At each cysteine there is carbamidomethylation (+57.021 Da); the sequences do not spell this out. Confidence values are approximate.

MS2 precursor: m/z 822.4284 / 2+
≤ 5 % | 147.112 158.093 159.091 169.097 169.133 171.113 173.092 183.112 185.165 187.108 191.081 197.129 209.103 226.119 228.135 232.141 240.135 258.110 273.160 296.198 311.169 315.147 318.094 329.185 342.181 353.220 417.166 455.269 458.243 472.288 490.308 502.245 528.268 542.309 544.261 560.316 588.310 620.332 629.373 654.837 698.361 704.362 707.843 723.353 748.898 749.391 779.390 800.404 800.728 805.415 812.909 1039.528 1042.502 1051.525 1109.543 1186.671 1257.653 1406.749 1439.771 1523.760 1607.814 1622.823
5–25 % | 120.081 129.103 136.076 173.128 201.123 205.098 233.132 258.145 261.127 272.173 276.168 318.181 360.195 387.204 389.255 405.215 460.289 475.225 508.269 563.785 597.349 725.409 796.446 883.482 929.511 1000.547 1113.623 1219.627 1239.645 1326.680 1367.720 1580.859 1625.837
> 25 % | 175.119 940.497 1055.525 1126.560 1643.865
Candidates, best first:
  FGLSLADGSAQHAITR: 99%
Mods: none; Precursor mass error: -0.3 ppm; Intensity explained: 65%; Protein: Diaminopimelate decarboxylase (lysA2, A0ABY3Z1W7); Organism: Streptomyces rimosus; Order not shown by the fragments: none
Annotation: 120.081 (imm F) | 158.093 (y1-NH3) | 171.113 (internal GL) | 173.128 (internal LS-CO) | 175.119 (y1) | 183.112 (internal LS-H2O) | 201.123 (internal LS) | 205.098 (b2) | 209.103 (internal HA) | 240.135 (internal GLS-H2O) | 258.145 (internal GLS) | 276.168 (y2) | 318.181 (b3) | 387.204 (b4-H2O) | 389.255 (y3) | 405.215 (b4) | 460.289 (y4) | 528.268 (y10 2+) | 563.785 (y11 2+) | 597.349 (y5) | 620.332 (y12 2+) | 654.837 (y13-H2O 2+) | 704.362 (b7) | 725.409 (y6) | 748.898 (y15 2+) | 796.446 (y7) | 883.482 (y8) | 940.497 (y9) | 1055.525 (y10) | 1109.543 (y11-NH3) | 1126.560 (y11) | 1239.645 (y12) | 1326.680 (y13) | 1439.771 (y14) | 1643.865 (prec)

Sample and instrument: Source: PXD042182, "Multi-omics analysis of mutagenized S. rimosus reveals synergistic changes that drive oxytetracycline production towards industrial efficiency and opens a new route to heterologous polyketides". This one is from Streptomyces rimosus subsp. rimosus. Sample details: material: cells. Digested with trypsin. Spectrometer: Q Exactive HF. These are deconvoluted peaks, so an ion of higher charge, the precursor included, can appear at its 1+ m/z.